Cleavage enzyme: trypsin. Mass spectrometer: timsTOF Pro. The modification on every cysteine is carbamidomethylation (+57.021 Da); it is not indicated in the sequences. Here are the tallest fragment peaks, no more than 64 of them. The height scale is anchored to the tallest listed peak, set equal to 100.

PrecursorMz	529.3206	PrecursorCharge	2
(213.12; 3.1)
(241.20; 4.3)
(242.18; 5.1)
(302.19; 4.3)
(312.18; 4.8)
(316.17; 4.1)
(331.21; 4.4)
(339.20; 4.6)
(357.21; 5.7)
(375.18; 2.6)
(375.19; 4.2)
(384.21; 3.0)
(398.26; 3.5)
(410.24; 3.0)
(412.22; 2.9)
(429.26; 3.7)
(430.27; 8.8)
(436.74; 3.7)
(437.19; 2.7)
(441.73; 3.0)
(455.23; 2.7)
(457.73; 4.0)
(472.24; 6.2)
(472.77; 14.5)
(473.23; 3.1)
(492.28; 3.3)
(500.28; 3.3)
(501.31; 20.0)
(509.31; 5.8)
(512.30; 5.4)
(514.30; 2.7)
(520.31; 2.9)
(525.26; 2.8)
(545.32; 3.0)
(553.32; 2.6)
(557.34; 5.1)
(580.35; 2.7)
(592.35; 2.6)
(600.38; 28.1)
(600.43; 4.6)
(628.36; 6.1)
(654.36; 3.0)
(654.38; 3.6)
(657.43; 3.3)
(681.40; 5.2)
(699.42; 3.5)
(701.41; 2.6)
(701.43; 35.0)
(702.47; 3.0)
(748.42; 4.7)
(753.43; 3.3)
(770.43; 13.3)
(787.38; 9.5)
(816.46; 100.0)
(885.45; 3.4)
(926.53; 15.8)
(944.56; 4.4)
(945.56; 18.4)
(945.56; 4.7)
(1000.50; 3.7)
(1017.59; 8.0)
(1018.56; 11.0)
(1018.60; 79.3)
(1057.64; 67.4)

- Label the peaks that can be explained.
  242.18 b2, 339.20 b3-18, 357.21 b3, 430.27 y4, 472.77 y9^2, 501.31 y5, 557.34 b5, 600.38 y6, 628.36 b6, 701.43 y7, 816.46 y8, 926.53 y9-18, 944.56 y9, 945.56 y9 13C, 1057.64 prec

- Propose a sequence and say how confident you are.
  LKDTVALAAR - confident